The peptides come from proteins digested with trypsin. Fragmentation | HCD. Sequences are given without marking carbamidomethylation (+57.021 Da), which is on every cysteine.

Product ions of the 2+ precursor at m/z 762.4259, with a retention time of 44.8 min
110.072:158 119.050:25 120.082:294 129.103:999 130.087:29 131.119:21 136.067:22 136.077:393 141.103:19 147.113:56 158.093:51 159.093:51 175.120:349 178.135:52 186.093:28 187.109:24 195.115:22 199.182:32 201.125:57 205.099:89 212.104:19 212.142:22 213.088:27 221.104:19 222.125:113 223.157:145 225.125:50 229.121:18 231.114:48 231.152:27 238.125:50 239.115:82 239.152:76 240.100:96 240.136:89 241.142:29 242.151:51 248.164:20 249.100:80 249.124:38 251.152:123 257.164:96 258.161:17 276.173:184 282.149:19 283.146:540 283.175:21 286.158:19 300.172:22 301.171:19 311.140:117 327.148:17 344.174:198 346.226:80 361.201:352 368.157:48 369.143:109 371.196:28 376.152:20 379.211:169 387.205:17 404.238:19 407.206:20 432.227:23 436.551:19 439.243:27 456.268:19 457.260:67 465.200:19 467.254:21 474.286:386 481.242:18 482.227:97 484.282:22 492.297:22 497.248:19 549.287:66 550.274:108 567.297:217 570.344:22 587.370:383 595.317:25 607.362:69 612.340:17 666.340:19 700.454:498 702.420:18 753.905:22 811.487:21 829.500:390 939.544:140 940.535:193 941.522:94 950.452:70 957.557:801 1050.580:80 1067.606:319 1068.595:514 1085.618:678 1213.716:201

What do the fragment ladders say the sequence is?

Precursor m/z 762.4259 at 2+ works out to 1522.837 Da neutral mass.

Take water plus a proton (19.018) as the start and read the y series from the C-terminus:
y1 175.120: +156.102 = R
y2 361.201: +186.081 = W
y3 474.286: +113.085 = L/I
y4 587.370: +113.084 = L/I
y5 700.454: +113.084 = L/I
y6 829.500: +129.046 = E
y7 957.557: +128.057 = Q
y8 1085.618: +128.061 = Q
y9 1213.716: +128.098 = K
From: last y ion; to: whole peptide (MH+); difference: 310.13 = a gap consistent with F + Y

b series, reading in from the N-terminus, initial value a proton (1.007):
b2 311.140: +310.133 = a gap consistent with F + Y
b4 567.297: +256.157 = a gap consistent with K + Q

From these steps alone: [gap 310.133]KQQELLLWR. Leu and Ile weigh the same, so both are written L.

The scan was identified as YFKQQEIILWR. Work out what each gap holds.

- YF: calculated 310.132, observed 310.133
Total: 1522.830 Da calculated, 1522.837 Da from the precursor.

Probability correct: 99%
Labelled peaks: 175.120 is y1 +R, 361.201 is y2 +W, 474.286 is y3 +L, 587.370 is y4 +I, 700.454 is y5 +I, 829.500 is y6 +E, 957.557 is y7 +Q, 1085.618 is y8 +Q, 1213.716 is y9 +K, 607.362 is y9^2, 311.140 is b2 +YF, 567.297 is b4 +KQ, 158.093 is y1-NH3, 344.174 is y2-NH3, 457.260 is y3-NH3, 570.344 is y4-NH3, 811.487 is y6-H2O, 939.544 is y7-H2O, 940.535 is y7-NH3, 1067.606 is y8-H2O, 1068.595 is y8-NH3, 549.287 is b4-H2O, 550.274 is b4-NH3, 283.146 is a2, 257.164 is int KQ, 276.173 is int FK, 300.172 is int LW, 371.196 is int QEI, 484.282 is int QEII, 120.082 is immonium F, 136.077 is immonium Y, 159.093 is immonium W